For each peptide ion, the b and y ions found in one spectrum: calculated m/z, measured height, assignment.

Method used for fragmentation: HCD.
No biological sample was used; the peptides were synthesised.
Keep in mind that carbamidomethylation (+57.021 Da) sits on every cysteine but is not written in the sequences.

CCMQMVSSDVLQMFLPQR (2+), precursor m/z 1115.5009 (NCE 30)
1650.834=19 y(14)
1519.794=25 y(13)
1420.725=71 y(12)
1333.693=16 y(11)
1246.661=8 y(10)
1131.634=8 y(9)
1032.566=18 y(8)
919.482=7 y(7)
810.277=7 b(6)
791.423=25 y(6)
711.208=16 b(5)
660.383=25 y(5)
580.168=27 b(4)
513.314=22 y(4)
452.109=30 b(3)
400.230=100 y(3)
321.069=50 b(2)
175.119=8 y(1)

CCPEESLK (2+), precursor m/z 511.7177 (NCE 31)
862.398=5 y(7)
763.239=1 b(6)
702.367=100 y(6)
676.207=1 b(5)
605.314=5 y(5)
547.164=1 b(4)
476.271=9 y(4)
431.702=4 y(7)(2+)
351.687=8 y(6)(2+)
347.229=7 y(3)
321.069=19 b(2)
260.197=2 y(2)
147.113=9 y(1)

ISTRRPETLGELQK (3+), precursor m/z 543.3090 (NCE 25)
1014.547=2 y(9)
788.451=2 y(7)
741.407=100 b(13)(2+)
687.404=2 y(6)
677.378=67 b(12)(2+)
663.878=6 y(11)(2+)
620.836=85 b(11)(2+)
574.320=2 y(5)
556.315=4 b(10)(2+)
527.804=3 b(9)(2+)
507.777=1 y(9)(2+)
471.262=2 b(8)(2+)
420.738=4 b(7)(2+)
388.255=10 y(3)
307.690=5 b(5)(2+)
275.171=6 y(2)
201.123=3 b(2)
147.113=30 y(1)

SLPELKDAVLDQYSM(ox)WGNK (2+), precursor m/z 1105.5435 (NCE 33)
1542.689=32 y(13)
1427.662=27 y(12)
1356.625=33 y(11)
1257.557=77 y(10)
1181.641=9 b(11)
1144.473=56 y(9)
1029.446=32 y(8)
1005.485=100 y(17)(2+)
953.530=23 b(9)
901.387=26 y(7)
892.438=13 y(15)(2+)
854.462=30 b(8)
835.896=21 y(14)(2+)
783.425=27 b(7)
738.324=44 y(6)
651.292=20 y(5)
540.303=23 b(5)
504.257=69 y(4)
427.219=53 b(4)
318.177=61 y(3)
261.156=25 y(2)
201.123=22 b(2)
147.113=10 y(1)

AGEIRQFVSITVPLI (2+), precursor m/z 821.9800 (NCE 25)
1301.721=88 b(12)
1202.653=7 b(11)
1101.605=7 b(10)
901.489=9 b(8)
699.891=4 b(13)(2+)
601.830=8 b(11)(2+)
494.764=5 b(9)(2+)
342.239=100 y(3)
245.186=6 y(2)

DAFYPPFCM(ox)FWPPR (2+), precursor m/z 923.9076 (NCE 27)
1513.676=1 y(11)
1478.591=1 b(11)
1350.612=32 y(10)
1253.559=8 y(9)
1009.438=1 y(7)
849.408=1 y(6)
838.377=1 b(7)
757.341=8 y(11)(2+)
702.372=1 y(5)
675.810=100 y(10)(2+)
627.283=2 y(9)(2+)
594.256=1 b(5)
555.304=1 y(4)
497.203=4 b(4)
369.224=15 y(3)
334.140=28 b(3)
272.172=1 y(2)
187.071=2 b(2)
175.119=3 y(1)

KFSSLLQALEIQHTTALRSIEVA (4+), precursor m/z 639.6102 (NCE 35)
1197.659=16 y(11)
1060.600=25 y(10)
959.552=23 y(9)
940.515=13 y(17)(2+)
876.486=42 y(16)(2+)
875.499=26 b(8)
840.968=28 y(15)(2+)
804.461=20 b(7)
789.773=44 b(21)(3+)
784.426=58 y(14)(2+)
746.758=8 b(20)(3+)
719.904=13 y(13)(2+)
676.403=52 b(6)
674.383=11 y(6)
599.333=21 y(11)(2+)
590.325=8 b(16)(3+)
563.319=100 b(5)
450.235=11 b(4)
438.253=14 b(8)(2+)
402.734=10 b(7)(2+)
363.203=10 b(3)
338.705=9 b(6)(2+)
276.171=14 b(2)
189.123=26 y(2)

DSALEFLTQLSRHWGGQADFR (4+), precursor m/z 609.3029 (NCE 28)
1024.508=6 y(17)(2+)
959.987=10 y(16)(2+)
936.432=10 y(8)
886.453=24 y(15)(2+)
829.911=39 y(14)(2+)
779.387=22 y(13)(2+)
750.353=22 y(7)
744.715=68 y(19)(3+)
721.036=65 y(18)(3+)
715.358=27 y(12)(2+)
693.331=4 y(6)
683.341=100 y(17)(3+)
658.816=16 y(11)(2+)
640.327=50 y(16)(3+)
591.304=17 y(15)(3+)
553.610=10 y(14)(3+)
537.249=4 y(9)(2+)
468.720=3 y(8)(2+)
387.187=10 b(4)
322.187=75 y(2)
274.103=27 b(3)
203.066=36 b(2)
175.119=16 y(1)

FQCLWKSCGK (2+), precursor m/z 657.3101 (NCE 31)
1167.507=2 b(9)
1166.545=2 y(9)
1038.486=95 y(8)
878.455=41 y(7)
765.371=86 y(6)
735.328=5 b(5)
583.776=16 y(9)(2+)
579.292=58 y(5)
549.249=9 b(4)
519.747=27 y(8)(2+)
451.197=83 y(4)
436.165=46 b(3)
364.165=26 y(3)
276.134=100 b(2)
204.134=20 y(2)
147.113=17 y(1)

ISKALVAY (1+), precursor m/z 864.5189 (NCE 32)
683.445=30 b(7)
612.408=73 b(6)
513.340=76 b(5)
400.255=100 b(4)
329.218=25 b(3)
253.118=9 y(2)
201.123=7 b(2)
182.081=7 y(1)

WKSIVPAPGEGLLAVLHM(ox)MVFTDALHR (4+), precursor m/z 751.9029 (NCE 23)
1235.678=4 b(12)
1196.119=3 y(22)(2+)
1122.594=3 b(11)
1112.074=12 y(20)(2+)
1073.581=3 b(20)(2+)
1063.548=10 y(19)(2+)
1035.037=4 y(18)(2+)
970.516=19 y(17)(2+)
958.527=2 b(18)(2+)
958.510=2 y(8)
942.005=6 y(16)(2+)
898.478=2 b(25)(3+)
897.477=5 y(25)(3+)
885.463=31 y(15)(2+)
859.442=5 y(7)
830.771=6 y(23)(3+)
828.921=36 y(14)(2+)
798.762=6 b(22)(3+)
797.749=34 y(22)(3+)
793.403=13 y(13)(2+)
782.456=36 b(7)
759.938=2 b(15)(2+)
743.868=9 y(12)(2+)
741.719=100 y(20)(3+)
712.374=4 y(6)
711.419=2 b(6)
710.403=3 b(14)(2+)
709.368=2 y(19)(3+)
690.361=5 y(18)(3+)
687.326=6 y(11)(2+)
674.885=6 b(13)(2+)
647.346=4 y(17)(3+)
628.339=3 y(16)(3+)
618.343=8 b(12)(2+)
614.366=21 b(5)
611.326=3 y(5)
590.644=6 y(15)(3+)
561.801=7 b(11)(2+)
533.290=6 b(10)(2+)
515.298=2 b(4)
496.299=3 y(4)
468.769=2 b(9)(2+)
440.258=2 b(8)(2+)
402.214=2 b(3)
391.732=5 b(7)(2+)
356.213=4 b(6)(2+)
315.182=6 b(2)
175.119=4 y(1)

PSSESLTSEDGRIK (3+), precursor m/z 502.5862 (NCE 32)
1105.585=11 y(10)
1018.553=7 y(9)
905.469=66 y(8)
804.421=100 y(7)
717.389=52 y(6)
704.849=72 y(13)(2+)
661.333=39 y(12)(2+)
617.817=12 y(11)(2+)
601.283=16 b(6)
588.346=80 y(5)
553.296=21 y(10)(2+)
509.780=8 y(9)(2+)
488.199=41 b(5)
473.319=51 y(4)
453.238=28 y(8)(2+)
402.714=26 y(7)(2+)
401.167=19 b(4)
359.198=8 y(6)(2+)
294.677=6 y(5)(2+)
272.124=5 b(3)
260.197=5 y(2)
237.163=13 y(4)(2+)
185.092=19 b(2)
147.113=17 y(1)